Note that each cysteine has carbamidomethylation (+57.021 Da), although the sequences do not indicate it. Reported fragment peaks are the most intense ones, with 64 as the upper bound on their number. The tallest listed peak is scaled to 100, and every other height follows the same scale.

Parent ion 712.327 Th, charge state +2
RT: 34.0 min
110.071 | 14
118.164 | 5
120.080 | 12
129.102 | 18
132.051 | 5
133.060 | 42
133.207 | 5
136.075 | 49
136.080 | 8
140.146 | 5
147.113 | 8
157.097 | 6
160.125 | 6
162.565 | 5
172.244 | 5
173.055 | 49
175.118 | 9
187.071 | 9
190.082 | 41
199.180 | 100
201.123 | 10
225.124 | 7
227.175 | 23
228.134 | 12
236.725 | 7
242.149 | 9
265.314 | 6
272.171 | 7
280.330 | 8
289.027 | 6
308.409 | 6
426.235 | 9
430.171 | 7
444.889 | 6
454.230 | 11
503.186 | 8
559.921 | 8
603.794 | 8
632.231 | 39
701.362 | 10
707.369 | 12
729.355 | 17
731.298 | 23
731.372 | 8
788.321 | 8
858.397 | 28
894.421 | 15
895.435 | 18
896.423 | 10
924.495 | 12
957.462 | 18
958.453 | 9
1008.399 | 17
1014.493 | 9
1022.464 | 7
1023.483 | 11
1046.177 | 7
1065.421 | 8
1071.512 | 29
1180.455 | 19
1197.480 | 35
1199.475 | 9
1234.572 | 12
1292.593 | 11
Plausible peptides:
- LISDYHEVGGYGN, very strong
Chemical formula: C63H90N16O22; Calculated mass: 1422.6416 Da; Backbone bonds with an ion: 8 of 12; Observed mass: 1422.639 Da; Termini: one end was not made by the enzyme; Residues the ladder does not order: S3-H6
Fragment assignments:
m/z 133.060: y1
m/z 190.082: y2
m/z 1197.480: y11
m/z 227.175: b2
m/z 729.355: b6
m/z 858.397: b7
m/z 957.462: b8
m/z 1014.493: b9
m/z 1071.512: b10
m/z 1234.572: b11
m/z 173.055: y2-NH3
m/z 1180.455: y11-NH3
m/z 199.180: a2
m/z 701.362: a6
m/z 129.102: internal-VG-CO
m/z 157.097: internal-VG
m/z 201.123: internal-IS
m/z 430.171: internal-YHE
m/z 503.186: internal-SDYH
m/z 110.071: Imm-H
m/z 136.075: Imm-Y

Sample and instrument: The sample is from Prevotella intermedia ATCC 25611 = DSM 20706. The sample: strain: ATCC 25611. Digestion enzyme: trypsin. Mass spectrometer: Orbitrap Fusion Lumos.